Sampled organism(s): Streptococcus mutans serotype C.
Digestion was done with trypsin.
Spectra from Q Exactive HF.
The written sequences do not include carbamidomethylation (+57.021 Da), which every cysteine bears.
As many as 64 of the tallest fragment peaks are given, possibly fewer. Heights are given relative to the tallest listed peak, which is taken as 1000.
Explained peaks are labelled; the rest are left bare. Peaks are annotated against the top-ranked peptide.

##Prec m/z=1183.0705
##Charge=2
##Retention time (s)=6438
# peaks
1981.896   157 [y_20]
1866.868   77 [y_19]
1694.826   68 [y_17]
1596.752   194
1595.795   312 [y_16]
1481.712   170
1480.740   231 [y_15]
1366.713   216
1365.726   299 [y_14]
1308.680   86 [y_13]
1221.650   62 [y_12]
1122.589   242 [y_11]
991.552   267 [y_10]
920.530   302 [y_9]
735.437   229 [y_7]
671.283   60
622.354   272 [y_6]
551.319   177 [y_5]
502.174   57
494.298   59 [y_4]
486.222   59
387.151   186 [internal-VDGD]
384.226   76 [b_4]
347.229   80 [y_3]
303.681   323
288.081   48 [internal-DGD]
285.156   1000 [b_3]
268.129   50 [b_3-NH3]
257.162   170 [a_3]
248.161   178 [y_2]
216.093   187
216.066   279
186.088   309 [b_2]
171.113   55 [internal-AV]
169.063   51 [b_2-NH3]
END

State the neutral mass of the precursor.
2364.126 Da. Working: subtract the proton mass 1.00728 from the m/z, then multiply by 2.

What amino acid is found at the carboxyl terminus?
Lysine (K).

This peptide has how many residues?
It contains 24 residues.

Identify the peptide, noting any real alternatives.
NAVVDGDVDN[Deamidated]GSVMAGQIAGFVTK [confident]

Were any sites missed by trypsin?
No, none.